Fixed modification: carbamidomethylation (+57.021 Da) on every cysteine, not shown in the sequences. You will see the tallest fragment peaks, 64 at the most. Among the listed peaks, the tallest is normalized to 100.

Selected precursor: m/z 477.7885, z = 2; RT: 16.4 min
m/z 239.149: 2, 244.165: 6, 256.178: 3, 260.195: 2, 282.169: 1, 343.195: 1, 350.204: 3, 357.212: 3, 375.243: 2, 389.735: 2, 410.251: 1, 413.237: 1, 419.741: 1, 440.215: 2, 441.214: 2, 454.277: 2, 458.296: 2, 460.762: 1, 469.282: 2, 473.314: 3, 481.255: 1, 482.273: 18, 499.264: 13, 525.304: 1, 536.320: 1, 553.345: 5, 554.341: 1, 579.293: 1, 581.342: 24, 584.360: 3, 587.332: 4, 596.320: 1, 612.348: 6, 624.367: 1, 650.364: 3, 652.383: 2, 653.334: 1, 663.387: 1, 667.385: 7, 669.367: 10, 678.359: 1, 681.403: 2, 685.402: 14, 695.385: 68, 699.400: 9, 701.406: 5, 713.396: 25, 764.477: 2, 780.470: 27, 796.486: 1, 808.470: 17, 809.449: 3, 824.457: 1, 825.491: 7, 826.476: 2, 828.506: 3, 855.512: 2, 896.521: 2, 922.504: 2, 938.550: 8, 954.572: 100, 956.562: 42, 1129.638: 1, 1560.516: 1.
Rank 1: VRPEVNIK
ID confidence: 99%
Molecular formula: C42H75N13O12
Precursor error: -3.5 ppm
Intensity explained: 60%
Order not fixed by the main ion series: P3-E4
Annotation:
mz,ion
954.57,precursor
695.39,b6
780.47,a7
581.34,b5
482.27,b4
808.47,b7
699.40,y6
553.35,a5
357.21,y3-NH3
350.20,y6^2
256.18,b2
473.31,y4
855.51,y7
239.15,b2-NH3
260.20,y2
681.40,y6-H2O
469.28,precursor-NH3^2
454.28,a4
440.22,int. PEVN
282.17,b5-H2O^2
678.36,b6-NH3
419.74,y7-NH3^2

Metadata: The sample material stems from Flavobacterium johnsoniae. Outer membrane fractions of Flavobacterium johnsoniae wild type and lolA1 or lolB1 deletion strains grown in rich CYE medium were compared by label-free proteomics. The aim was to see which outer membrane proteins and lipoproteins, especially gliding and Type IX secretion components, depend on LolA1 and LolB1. Proteolytic enzyme: trypsin. Tandem mass spectra were obtained on timsTOF Pro.